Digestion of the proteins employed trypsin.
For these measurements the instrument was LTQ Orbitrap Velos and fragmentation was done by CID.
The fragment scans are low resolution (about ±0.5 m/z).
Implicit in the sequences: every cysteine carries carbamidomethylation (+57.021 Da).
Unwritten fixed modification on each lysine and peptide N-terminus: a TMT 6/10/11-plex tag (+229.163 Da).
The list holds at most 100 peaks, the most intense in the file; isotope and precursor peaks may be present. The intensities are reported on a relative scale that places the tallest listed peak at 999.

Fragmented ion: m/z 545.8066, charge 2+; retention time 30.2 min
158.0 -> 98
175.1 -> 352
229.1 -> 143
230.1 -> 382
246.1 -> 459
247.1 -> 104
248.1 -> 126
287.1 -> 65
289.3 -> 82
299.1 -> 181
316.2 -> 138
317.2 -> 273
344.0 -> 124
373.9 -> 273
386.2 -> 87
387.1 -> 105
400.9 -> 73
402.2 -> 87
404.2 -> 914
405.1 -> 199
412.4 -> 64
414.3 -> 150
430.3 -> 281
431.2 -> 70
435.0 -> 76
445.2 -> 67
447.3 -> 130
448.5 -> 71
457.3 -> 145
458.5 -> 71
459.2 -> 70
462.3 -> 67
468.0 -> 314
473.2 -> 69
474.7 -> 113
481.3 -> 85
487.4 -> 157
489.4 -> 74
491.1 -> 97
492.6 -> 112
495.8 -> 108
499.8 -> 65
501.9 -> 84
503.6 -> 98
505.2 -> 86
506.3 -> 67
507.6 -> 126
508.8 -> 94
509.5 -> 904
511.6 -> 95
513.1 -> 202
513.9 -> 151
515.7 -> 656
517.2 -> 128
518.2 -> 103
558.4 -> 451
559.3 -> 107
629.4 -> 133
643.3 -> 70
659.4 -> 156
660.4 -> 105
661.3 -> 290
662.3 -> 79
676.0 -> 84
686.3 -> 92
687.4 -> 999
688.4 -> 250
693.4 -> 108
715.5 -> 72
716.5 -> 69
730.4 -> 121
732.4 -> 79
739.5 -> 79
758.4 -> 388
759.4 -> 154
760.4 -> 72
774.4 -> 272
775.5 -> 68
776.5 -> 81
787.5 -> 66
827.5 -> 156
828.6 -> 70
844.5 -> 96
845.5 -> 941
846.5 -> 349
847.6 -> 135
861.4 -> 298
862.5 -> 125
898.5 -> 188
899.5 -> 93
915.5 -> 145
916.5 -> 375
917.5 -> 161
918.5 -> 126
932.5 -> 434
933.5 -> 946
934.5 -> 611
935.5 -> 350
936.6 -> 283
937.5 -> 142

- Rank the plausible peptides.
  SLQEASAR (99%)

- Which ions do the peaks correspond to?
  175.1 = y1, 229.1 = y2-NH3, 246.1 = y2, 316.2 = y3-NH3, 317.2 = b1, 402.2 = a2, 404.2 = y4, 405.1 = y4 isotope, 412.4 = b2-H2O, 430.3 = b2, 431.2 = b2 isotope, 558.4 = b3, 559.3 = b3 isotope, 643.3 = y6-H2O, 661.3 = y6, 662.3 = y6 isotope, 687.4 = b4, 688.4 = b4 isotope, 758.4 = b5, 759.4 = b5 isotope, 774.4 = y7, 775.5 = y7 isotope, 827.5 = b6-H2O, 828.6 = b6-H2O isotope, 845.5 = b6, 846.5 = b6 isotope, 898.5 = b7-H2O, 899.5 = b7-H2O isotope, 916.5 = b7, 917.5 = b7 isotope